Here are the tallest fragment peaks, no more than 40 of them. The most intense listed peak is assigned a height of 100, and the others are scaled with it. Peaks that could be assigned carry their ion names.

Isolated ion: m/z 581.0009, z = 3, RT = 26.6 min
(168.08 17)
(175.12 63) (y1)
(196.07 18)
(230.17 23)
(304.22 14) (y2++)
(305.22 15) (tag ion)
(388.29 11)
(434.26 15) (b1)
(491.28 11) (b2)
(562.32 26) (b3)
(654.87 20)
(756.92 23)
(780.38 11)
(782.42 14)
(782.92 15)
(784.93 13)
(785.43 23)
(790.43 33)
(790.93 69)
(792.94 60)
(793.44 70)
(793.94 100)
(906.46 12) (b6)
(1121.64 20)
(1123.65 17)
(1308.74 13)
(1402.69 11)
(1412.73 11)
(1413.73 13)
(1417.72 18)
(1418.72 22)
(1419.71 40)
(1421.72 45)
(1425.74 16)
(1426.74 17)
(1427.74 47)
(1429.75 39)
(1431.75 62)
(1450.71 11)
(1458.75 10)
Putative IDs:
  [TMTpro]-EGAQSEVEK[TMTpro]R: 90%
PTMs: a TMTpro tag on the N-terminus and a TMTpro tag on K9
Formula: C61[13C]14H127N17[15N]4O25
Calculated monoisotopic mass: 1739.9663 Da
Cleavages seen: 6 of 9
Protein match: ATPase family gene 2 protein homolog A (Afg2a, Q3UMC0)
Residues: 463-472
Protein's organism: Mus musculus
Stretches of unproven order: Q4-E6, V7-E8

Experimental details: Organism: Mus musculus. The study examines how protein solubility in mouse cerebellum changes with age, profiling soluble and insoluble (insolubilome) tissue fractions. Samples were pooled in one 18-plex TMT set, and each run is one basic pH reverse phase fraction of that pooled mix. Recorded for this sample: run type: fraction series; material: cerebellum; fraction: 42. enzyme=trypsin. Fragment spectra were generated by HCD and measured on Orbitrap Exploris 480.